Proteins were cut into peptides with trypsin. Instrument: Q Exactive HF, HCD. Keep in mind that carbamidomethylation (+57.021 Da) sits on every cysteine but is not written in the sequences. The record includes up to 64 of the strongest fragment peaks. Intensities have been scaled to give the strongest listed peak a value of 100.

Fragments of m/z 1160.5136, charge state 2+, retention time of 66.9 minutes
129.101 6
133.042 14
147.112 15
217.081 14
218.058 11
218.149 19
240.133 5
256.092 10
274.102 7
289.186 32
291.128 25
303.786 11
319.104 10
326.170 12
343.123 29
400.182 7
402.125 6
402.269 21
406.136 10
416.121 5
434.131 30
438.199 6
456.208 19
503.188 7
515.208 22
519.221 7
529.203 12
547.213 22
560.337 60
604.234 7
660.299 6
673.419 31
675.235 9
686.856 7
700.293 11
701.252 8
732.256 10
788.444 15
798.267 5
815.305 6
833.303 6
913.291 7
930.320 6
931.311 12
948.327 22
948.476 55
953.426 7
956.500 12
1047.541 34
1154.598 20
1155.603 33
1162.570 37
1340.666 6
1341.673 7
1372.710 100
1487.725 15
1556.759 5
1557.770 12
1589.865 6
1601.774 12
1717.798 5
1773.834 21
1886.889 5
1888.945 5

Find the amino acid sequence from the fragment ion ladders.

For the precursor at m/z 1160.5136 in charge state 2+, the neutral mass is 2319.013 Da.

y series, reading in from the C-terminus, initial value water plus a proton (19.018):
y1 147.112: +128.094 = K
y2 218.149: +71.037 = A
y3 289.186: +71.037 = A
y4 402.269: +113.083 = L/I
y6 560.337: +158.068 = possibly A + S, or G + T
y7 673.419: +113.082 = L/I
y8 788.444: +115.025 = D
y9 948.476: +160.032 = C(+57.02)
y10 1047.541: +99.065 = V
y11 1162.570: +115.029 = D
y13 1372.710: +210.140 = possibly L/I + P
y14 1487.725: +115.015 = D
y15 1601.774: +114.049 = N
y17 1773.834: +172.060 = possibly D + G
Final y -> MH+: 546.19 = a gap (residues unknown)

b ladder, read from the N-terminal end, beginning with a proton (1.007):
b2 217.081: +216.074 = possibly D + T, or E + S
b3 274.102: +57.021 = G
b4 434.131: +160.029 = C(+57.02)
b5 547.213: +113.082 = L/I
b6 604.234: +57.021 = G
b8 833.303: +229.069 = possibly D + N
b9 948.327: +115.024 = D

Between the cleavages of b 604.234 and y 1601.774, by the precursor mass: 115.02 = D

That gives [gap 216.074]GCLGDND[gap 210.140]DVCDL[gap 158.068]LAAK; these steps do not settle the rest. L stands for leucine or isoleucine, which have the same mass.

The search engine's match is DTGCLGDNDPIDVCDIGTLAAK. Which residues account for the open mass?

DT accounts for the 216.074 gap (calc. 216.075).
PI accounts for the 210.140 gap (calc. 210.137).
GT accounts for the 158.068 gap (calc. 158.069).
Calculated mass 2319.036 Da; observed 2319.013 Da.

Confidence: high
Fragment assignments:
mz,ion
129.101,y1-H2O+
133.042,immonium C(cam)
147.112,y1+
217.081,b2+
218.058,internal GC
218.149,y2+
256.092,b3-H2O+
274.102,b3+
289.186,y3+
319.104,internal TGC
326.170,internal DPI
400.182,internal LGDN
402.125,internal GDND
402.269,y4+
406.136,a4+
416.121,b4-H2O+
434.131,b4+
519.221,a5+
529.203,b5-H2O+
547.213,b5+
560.337,y6+
604.234,b6+
673.419,y7+
686.856,y13++
700.293,internal PIDVCD
701.252,b7-H2O+
788.444,y8+
833.303,b8+
930.320,b9-H2O+
931.311,b9-NH3+
948.327,b9+
948.476,y9+
1047.541,y10+
1162.570,y11+
1372.710,y13+
1487.725,y14+
1601.774,y15+
1773.834,y17+
1886.889,y18+